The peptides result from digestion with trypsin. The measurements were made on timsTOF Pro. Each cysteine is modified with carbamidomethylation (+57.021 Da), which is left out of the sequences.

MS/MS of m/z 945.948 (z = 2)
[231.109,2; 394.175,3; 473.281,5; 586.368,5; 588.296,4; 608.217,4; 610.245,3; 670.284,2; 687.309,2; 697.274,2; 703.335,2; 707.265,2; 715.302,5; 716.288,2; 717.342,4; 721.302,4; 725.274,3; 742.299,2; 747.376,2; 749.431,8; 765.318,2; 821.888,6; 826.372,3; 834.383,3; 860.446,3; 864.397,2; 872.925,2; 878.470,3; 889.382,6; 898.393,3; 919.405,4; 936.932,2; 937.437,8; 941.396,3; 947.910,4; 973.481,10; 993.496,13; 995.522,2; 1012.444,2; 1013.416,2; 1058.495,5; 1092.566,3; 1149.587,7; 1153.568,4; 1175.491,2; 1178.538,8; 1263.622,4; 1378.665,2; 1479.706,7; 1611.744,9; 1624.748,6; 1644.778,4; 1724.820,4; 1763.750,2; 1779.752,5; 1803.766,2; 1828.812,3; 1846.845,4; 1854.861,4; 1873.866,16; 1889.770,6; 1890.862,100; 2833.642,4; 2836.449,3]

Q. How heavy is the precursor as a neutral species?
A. 1889.881 Da, obtained as 2 × (m/z − 1.00728).

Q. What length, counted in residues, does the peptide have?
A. Length: 16 residues.

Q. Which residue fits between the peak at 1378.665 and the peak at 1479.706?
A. The gap is 101.041, which matches threonine (T), residue mass 101.048.

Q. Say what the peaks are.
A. {"y4+": 473.281, "y5+ +L": 586.368, "y6+ +Y": 749.431, "y7+ +E": 878.470, "y8+ +D": 993.496, "y9+ +V": 1092.566, "y10+ +G": 1149.587, "y11+ +N": 1263.622, "y12+ +D": 1378.665, "y13+ +T": 1479.706, "y14++ +Y": 821.888, "b6+": 742.299, "b8+ +GV": 898.393, "b9+ +D": 1013.416, "y14-H2O+": 1624.748, "b2-H2O+": 231.109, "b3-H2O+": 394.175, "b5-H2O+": 610.245, "b6-NH3+": 725.274, "p-H2O++": 936.932, "p-NH3++": 937.437}

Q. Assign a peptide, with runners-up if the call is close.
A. FTYTDNGVDEYLNIAR, 99%

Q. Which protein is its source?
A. Ig-like domain-containing protein (A0A8C1W7A3, Cyprinus carpio), residues 81 to 96 (not unique: other genes encoding it, 1).

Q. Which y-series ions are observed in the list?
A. y4, y5, y6, y7, y8, y9, y10, y11, y12, y13 and y14.

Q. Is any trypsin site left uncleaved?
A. No missed cleavages.

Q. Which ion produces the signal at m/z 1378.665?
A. The m/z 1378.665 peak is y12+, meaning the last 12 residues (DNGVDEYLNIAR), charge 1+.